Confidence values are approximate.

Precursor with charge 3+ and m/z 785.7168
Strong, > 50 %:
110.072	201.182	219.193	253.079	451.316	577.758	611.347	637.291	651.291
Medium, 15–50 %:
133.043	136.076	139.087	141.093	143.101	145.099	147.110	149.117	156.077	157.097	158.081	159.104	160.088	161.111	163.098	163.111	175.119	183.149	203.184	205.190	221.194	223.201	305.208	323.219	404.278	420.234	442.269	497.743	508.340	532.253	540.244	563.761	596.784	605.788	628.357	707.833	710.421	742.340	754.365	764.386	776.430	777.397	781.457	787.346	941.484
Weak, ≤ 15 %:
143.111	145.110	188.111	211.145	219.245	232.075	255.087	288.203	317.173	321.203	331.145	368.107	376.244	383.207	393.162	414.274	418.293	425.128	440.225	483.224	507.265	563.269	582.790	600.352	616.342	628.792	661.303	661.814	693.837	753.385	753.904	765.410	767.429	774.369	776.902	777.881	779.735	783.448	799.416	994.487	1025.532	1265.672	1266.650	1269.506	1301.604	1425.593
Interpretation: [iTRAQ8plex]-HWHNDC[Carbamidomethyl]FIC[Carbamidomethyl]AVC[Carbamidomethyl]K[iTRAQ8plex]
Probability: 0.99
Modified residues: an iTRAQ 8-plex tag on the N-terminus, carbamidomethylation on C6, carbamidomethylation on C9, carbamidomethylation on C12 and an iTRAQ 8-plex tag on K13; Backbone bonds with an ion: 12 of 12; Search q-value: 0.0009; Source protein: Four and a half LIM domains protein 2 (C7M84_008844, A0A3R7P1C7); Species: Penaeus vannamei; Stretches of unproven order: none
Marked peaks: y_1 451.316, y_2 611.347, b_6^2 577.758, imm H 110.072, b_7^2 651.291, b_5^2 497.743, y_10-NH3^2 787.346, b_1 442.269, y_5 941.484, y_3 710.421, imm C(cam) 133.043, y_4 781.457, b_8^2 707.833, b_2 628.357, b_3 765.410, b_5 994.487, b_4^2 440.225, a_2 600.352, a_1 414.274, b_3^2 383.207, int(C[Carbamidomethyl]AV) 331.145

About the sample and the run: The sample comes from Penaeus vannamei. Sample conditions: material: hepatopancreas; treatment: white spot syndrome virus infection; time: 12 h post infection. Peptides were produced with trypsin as the protease. For these measurements the instrument was Q Exactive HF.